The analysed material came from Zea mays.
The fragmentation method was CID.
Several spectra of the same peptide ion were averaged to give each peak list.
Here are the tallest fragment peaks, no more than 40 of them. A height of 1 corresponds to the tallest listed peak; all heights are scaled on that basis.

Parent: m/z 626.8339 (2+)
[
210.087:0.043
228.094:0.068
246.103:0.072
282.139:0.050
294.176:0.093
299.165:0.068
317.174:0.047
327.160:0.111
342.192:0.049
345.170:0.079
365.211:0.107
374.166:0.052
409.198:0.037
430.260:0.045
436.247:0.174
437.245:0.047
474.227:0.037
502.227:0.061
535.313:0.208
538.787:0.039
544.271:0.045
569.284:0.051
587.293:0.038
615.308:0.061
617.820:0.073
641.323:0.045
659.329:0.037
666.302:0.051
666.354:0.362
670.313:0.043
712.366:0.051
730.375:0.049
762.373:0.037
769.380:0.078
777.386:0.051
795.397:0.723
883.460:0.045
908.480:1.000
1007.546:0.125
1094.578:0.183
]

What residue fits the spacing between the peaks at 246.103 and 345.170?
The match is valine (V): gap 99.067, residue mass 99.068.

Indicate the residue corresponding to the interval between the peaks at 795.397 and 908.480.
They sit 113.083 apart, and that matches leucine or isoleucine (L/I) (residue mass 113.084).

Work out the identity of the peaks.
y_2 +FK at 294.176, y_3 +A at 365.211, y_4 +A at 436.247, y_5 +V at 535.313, y_6 +M at 666.354, y_7 +E at 795.397, y_8 +L at 908.480, y_9 +V at 1007.546, y_10 +S at 1094.578, b_3 +GTS at 246.103, b_4 +V at 345.170, b_6 +LE at 587.293, y_7-H2O at 777.386, y_10-H2O++ at 538.787, b_3-H2O at 228.094, b_4-H2O at 327.160, b_6-H2O at 569.284, a_4 at 317.174, precursor-H2O++ at 617.820, internal-VLE at 342.192, internal-LEM at 374.166, y_4 isotope at 437.245

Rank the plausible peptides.
1) GTSVLEMVAAFK (confidence 99%)

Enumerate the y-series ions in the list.
y2, y3, y4, y5, y6, y7, y8, y9 and y10.

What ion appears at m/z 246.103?
The m/z 246.103 peak is b_3, meaning the first 3 residues (GTS), charge 1+.